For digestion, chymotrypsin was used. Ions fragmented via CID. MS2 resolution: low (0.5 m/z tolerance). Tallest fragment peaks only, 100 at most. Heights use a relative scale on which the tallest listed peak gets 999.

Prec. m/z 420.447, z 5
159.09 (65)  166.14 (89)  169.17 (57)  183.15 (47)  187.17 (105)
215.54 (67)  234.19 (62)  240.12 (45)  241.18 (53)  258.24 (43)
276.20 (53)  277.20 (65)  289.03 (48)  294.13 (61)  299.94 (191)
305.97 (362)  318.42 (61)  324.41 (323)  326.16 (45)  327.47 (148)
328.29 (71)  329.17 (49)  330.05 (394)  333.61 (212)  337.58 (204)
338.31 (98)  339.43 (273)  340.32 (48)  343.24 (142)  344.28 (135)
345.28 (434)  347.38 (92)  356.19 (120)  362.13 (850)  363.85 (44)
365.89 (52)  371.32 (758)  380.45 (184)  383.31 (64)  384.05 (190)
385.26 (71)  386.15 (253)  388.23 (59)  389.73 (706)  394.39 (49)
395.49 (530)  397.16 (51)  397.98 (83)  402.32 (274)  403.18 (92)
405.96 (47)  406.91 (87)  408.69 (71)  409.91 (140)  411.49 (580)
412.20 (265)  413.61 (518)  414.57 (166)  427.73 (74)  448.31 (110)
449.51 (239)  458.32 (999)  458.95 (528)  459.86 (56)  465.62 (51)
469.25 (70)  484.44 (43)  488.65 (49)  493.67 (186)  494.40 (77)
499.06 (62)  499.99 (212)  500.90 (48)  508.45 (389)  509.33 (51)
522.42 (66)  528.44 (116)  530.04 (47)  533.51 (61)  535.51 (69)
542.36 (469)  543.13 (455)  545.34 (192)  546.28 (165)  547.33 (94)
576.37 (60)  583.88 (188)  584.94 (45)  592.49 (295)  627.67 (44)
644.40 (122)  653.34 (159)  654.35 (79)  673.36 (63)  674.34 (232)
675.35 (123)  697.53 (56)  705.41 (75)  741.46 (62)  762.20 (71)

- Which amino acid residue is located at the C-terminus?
  K, lysine.

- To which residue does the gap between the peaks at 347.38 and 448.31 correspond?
  Gap of 100.93 observed, consistent with residue mass 101.05 for threonine (T).

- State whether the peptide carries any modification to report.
  Yes - carbamidomethylation on C2.

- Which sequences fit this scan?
  KC[Carbamidomethyl]KVSNKGLPAPIEKTISK
Assignment confidence: 99%

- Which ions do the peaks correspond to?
  234.19	y2
347.38	y3
448.31	y4
576.37	y5
705.41	y6
409.91	y7++
458.32	y8++
542.36	y10++
362.13	y10+++
592.49	b11++
395.49	b11+++
508.45	b9++ or b14+++